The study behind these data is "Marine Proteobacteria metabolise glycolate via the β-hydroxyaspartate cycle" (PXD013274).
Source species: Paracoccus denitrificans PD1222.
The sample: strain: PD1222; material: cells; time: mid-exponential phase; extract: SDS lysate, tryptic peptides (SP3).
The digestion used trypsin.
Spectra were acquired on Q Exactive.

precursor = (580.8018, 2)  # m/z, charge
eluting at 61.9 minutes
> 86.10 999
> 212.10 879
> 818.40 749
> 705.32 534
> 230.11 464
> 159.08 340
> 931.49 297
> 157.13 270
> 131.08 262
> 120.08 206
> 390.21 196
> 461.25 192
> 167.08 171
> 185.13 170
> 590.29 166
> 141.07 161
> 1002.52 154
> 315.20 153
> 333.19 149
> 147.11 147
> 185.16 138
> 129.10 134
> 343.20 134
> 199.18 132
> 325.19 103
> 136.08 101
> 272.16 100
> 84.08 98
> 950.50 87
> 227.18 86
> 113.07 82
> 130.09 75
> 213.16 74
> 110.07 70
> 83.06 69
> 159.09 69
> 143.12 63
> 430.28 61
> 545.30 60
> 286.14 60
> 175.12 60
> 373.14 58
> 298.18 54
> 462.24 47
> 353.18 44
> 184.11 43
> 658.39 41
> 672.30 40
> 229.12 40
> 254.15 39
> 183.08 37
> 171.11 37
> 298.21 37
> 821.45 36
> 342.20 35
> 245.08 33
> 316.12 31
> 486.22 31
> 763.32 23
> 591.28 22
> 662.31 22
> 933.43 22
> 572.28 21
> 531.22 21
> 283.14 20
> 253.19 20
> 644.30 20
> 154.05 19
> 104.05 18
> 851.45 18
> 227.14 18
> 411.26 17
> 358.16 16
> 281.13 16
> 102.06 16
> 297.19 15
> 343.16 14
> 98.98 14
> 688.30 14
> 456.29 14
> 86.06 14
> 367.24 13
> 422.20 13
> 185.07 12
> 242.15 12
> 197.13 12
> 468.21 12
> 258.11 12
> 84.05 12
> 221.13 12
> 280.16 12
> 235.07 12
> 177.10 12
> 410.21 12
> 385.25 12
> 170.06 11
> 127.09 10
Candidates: {"ASALLDEAGWK": "near certain, 99%"}
Mods: none
Elemental formula: C52H81N13O17
Precursor mass error: +1.5 ppm
Backbone bonds with an ion: 9 of 10
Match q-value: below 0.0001
Source protein: Extracellular solute-binding protein, family 5 (Pden_1807, A1B310)
Residues: 468-478
Organism: Paracoccus denitrificans
Neutral mass: 1159.589 Da
Order taken from the database: A1-S2
Peak identities:
imm L/I	86.10
b3-H2O	212.10
y7	818.40
y6	705.32
b3	230.11
b2	159.08
y8	931.49
internal-AL-CO	157.13
a2	131.08
y3	390.21
y4	461.25
internal-AL	185.13
y5	590.29
b2-H2O	141.07
y9	1002.52
a4	315.20
y2	333.19
y1	147.11
y1-H2O	129.10
b4	343.20
internal-LL-CO	199.18
b4-H2O	325.19
internal-SAL	272.16
imm K-NH3	84.08
internal-LL	227.18
y1-NH3	130.09
imm W	159.09
internal-DEAG	373.14
internal-LD	229.12
internal-SAL-H2O	254.15
internal-ALL	298.21
internal-LLD	342.20
internal-DE	245.08
internal-DEA	316.12
prec-NH3++	572.28
internal-LDE	358.16
imm E	102.06
internal-EAG	258.11
imm E-H2O	84.05
internal-SALL	385.25